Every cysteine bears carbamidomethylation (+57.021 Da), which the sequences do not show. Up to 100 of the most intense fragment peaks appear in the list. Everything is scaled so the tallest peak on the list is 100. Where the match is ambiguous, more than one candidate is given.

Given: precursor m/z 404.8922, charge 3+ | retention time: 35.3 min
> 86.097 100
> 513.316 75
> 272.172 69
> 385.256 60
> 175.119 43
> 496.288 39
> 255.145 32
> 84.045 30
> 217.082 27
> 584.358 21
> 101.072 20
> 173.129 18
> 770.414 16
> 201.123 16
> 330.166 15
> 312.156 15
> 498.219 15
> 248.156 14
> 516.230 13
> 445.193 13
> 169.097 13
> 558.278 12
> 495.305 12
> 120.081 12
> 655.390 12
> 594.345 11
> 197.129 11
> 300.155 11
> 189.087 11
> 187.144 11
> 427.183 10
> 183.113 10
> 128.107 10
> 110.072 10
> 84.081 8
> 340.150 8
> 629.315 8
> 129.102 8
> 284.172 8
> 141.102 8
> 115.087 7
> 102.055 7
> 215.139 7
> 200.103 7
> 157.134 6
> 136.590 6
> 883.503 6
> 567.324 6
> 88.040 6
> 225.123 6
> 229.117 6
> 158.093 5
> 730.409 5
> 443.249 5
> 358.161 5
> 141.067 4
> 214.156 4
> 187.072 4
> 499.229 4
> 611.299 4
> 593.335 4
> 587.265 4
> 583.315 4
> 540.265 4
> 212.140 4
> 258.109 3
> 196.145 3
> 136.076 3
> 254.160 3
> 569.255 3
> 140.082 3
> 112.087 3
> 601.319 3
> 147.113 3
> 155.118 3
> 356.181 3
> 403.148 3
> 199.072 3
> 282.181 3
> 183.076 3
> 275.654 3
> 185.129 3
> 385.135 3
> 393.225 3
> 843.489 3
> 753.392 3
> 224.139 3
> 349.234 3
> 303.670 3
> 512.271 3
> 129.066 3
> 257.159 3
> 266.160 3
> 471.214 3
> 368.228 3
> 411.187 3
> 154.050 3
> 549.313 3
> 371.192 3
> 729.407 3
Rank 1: ISELDAAQLPR
Confidence in the match: low, 50%
Lower-ranked matches: LSELDAAQLPR (low, 50%)
Peaks accounted for for the first candidate:
m/z 84.045: imm(E-H2O)
m/z 86.097: imm(L/I)
m/z 88.040: imm(D)
m/z 101.072: imm(Q)
m/z 102.055: imm(E)
m/z 112.087: imm(R-NH3)
m/z 136.590: y2 2+
m/z 158.093: y1-NH3
m/z 173.129: a2
m/z 175.119: y1
m/z 183.113: b2-H2O
m/z 187.072: int(DA)
m/z 189.087: int(SE-CO)
m/z 199.072: int(SE-H2O)
m/z 200.103: int(AQ)
m/z 201.123: b2
m/z 217.082: int(SE)
m/z 229.117: int(LD)
m/z 254.160: y2-H2O
m/z 255.145: y2-NH3
m/z 257.159: y4 2+
m/z 258.109: int(DAA)
m/z 272.172: y2
m/z 300.155: int(LDA)
m/z 312.156: b3-H2O
m/z 330.166: b3
m/z 340.150: int(ELD-H2O)
m/z 358.161: int(ELD)
m/z 368.228: y3-NH3
m/z 371.192: int(LDAA)
m/z 385.256: y3
m/z 443.249: b4
m/z 445.193: int(SELD)
m/z 495.305: y4-H2O
m/z 496.288: y4-NH3
m/z 513.316: y4
m/z 540.265: b5-H2O
m/z 558.278: b5
m/z 567.324: y5-NH3
m/z 584.358: y5
m/z 601.319: a6
m/z 611.299: b6-H2O
m/z 629.315: b6
m/z 655.390: y6
m/z 753.392: y7-NH3
m/z 770.414: y7
m/z 883.503: y8

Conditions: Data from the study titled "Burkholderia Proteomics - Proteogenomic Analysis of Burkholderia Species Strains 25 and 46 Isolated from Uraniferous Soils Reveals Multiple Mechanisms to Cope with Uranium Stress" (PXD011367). Sample from Burkholderia sp. H5.7(2011). Conditions of this sample: strain: SRS-46; genome: SAMN08567954; material: cells; treatment: untreated (no uranium); dose: 0 µM uranium; time: 1 day; medium: 4 M medium with 0.04% yeast extract. Cleaved with trypsin. Spectra from Q Exactive.